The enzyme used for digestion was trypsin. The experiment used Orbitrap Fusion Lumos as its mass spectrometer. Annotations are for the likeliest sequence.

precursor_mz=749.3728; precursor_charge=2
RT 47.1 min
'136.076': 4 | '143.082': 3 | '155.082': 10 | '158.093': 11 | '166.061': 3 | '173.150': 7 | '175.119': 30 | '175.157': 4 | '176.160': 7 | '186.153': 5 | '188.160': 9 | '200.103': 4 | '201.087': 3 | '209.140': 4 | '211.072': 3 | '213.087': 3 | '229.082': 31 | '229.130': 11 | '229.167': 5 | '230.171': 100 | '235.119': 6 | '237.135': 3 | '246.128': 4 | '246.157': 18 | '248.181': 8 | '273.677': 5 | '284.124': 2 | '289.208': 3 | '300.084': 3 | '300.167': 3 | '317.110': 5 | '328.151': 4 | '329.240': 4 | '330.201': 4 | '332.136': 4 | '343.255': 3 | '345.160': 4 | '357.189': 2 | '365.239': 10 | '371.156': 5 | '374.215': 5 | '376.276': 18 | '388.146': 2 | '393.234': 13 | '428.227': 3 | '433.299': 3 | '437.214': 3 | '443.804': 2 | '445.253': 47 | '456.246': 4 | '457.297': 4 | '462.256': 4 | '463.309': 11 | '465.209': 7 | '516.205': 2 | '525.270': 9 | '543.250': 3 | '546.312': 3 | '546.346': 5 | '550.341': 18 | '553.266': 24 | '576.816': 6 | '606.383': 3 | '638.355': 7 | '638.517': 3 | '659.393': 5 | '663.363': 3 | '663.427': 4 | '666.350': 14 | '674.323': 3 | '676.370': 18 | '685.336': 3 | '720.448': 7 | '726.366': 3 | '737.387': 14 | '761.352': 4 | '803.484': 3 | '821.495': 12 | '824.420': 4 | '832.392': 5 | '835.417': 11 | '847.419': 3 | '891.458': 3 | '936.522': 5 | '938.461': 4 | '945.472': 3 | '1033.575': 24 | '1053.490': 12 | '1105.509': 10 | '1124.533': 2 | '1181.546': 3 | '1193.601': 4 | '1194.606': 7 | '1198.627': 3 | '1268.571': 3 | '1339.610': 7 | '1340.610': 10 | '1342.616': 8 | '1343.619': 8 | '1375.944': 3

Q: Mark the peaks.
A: 175.12 (y1 +R) | 246.16 (y2 +A) | 374.22 (y4 +GA) | 445.25 (y5 +A) | 674.32 (y7 +ND) | 761.35 (y8 +S) | 832.39 (y9 +A) | 945.47 (y10 +I) | 1105.51 (y11 +C[Carbamidomethyl]) | 393.23 (b1 +[TMT6plex]-Y) | 553.27 (b2 +C[Carbamidomethyl]) | 666.35 (b3 +I) | 737.39 (b4 +A) | 824.42 (b5 +S) | 938.46 (b6 +N) | 1053.49 (b7 +D) | 1124.53 (b8 +A) | 1181.55 (b9 +G) | 158.09 (y1-NH3) | 229.13 (y2-NH3) | 300.17 (y3-NH3) | 357.19 (y4-NH3) | 428.23 (y5-NH3) | 543.25 (y6-NH3) | 365.24 (a1) | 525.27 (a2) | 638.36 (a3) | 200.10 (internal AGA) | 317.11 (internal SND) | 345.16 (internal C[Carbamidomethyl]IA) | 388.15 (internal ASND) | 136.08 (immonium Y) | 230.17 (intact tag)

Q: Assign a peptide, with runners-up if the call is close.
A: [TMT6plex]-YC[Carbamidomethyl]IASNDAGAAR
P(correct): 99%

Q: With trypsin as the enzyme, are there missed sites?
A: No missed cleavages.

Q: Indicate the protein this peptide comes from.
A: Junctional adhesion molecule C (Jam3, Q9D8B7), residues 218 to 229.

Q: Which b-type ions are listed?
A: b1, b2, b3, b4, b5, b6, b7, b8 and b9.